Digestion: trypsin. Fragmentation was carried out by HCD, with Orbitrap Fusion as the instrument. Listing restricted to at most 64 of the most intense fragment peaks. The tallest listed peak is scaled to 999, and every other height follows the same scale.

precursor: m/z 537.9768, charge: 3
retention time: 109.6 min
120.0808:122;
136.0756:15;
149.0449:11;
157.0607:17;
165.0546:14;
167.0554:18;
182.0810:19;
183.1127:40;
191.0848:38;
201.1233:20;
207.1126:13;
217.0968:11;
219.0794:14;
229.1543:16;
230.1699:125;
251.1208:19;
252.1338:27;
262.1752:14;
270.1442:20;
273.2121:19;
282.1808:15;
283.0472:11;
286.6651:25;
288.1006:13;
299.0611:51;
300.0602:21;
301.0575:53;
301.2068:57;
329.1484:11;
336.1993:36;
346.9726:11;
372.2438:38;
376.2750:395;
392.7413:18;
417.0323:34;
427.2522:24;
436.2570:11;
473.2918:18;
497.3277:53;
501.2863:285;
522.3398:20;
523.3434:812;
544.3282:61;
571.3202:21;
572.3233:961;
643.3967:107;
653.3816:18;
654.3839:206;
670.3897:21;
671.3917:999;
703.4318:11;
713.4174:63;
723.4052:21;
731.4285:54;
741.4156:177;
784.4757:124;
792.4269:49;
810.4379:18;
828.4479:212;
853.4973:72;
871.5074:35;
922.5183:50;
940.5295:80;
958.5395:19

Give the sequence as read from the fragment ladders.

Neutral mass 1610.909 Da (precursor m/z 537.9768, 3+).

y ions read from the C-terminal end; the starting point is water plus a proton (19.018):
y1 376.2750: +357.2572 = K(+229.16)
y2 523.3434: +147.0684 = F
y3 654.3839: +131.0405 = M
y4 741.4156: +87.0317 = S
y5 828.4479: +87.0323 = S
Gap from the last y ion to MH+: 783.47 = an unassigned stretch

b series, reading in from the N-terminus, initial value a proton (1.007):
b1 301.2068: +300.1995 = A with the terminal +229.16
b2 372.2438: +71.0370 = A
b3 501.2863: +129.0425 = E
b4 572.3233: +71.0370 = A
b5 671.3917: +99.0684 = V
b6 784.4757: +113.0840 = L/I
b7 871.5074: +87.0317 = S
b8 958.5395: +87.0321 = S
Remainder from the last b ion to MH+ minus water: 635.37 = an unassigned stretch

The matching sequence is [+229.1629]-AAEAVLSSMFK[+229.1629], which has a calculated mass of 1610.911 Da. The mass differences alone cannot distinguish L from I.

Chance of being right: 99%
Peak identities: 120.0808 (immonium F) | 183.1127 (int LS-H2O) | 191.0848 (int SM-CO) | 201.1233 (int LS) | 219.0794 (int SM) | 230.1699 (intact tag) | 262.1752 (y2++) | 273.2121 (a1) | 301.2068 (b1) | 372.2438 (b2) | 376.2750 (y1) | 473.2918 (a3) | 501.2863 (b3) | 523.3434 (y2) | 544.3282 (a4) | 572.3233 (b4) | 643.3967 (a5) | 653.3816 (b5-H2O) | 654.3839 (y3) | 671.3917 (b5) | 723.4052 (y4-H2O) | 741.4156 (y4) | 784.4757 (b6) | 810.4379 (y5-H2O) | 828.4479 (y5) | 853.4973 (b7-H2O) | 871.5074 (b7) | 940.5295 (b8-H2O) | 958.5395 (b8)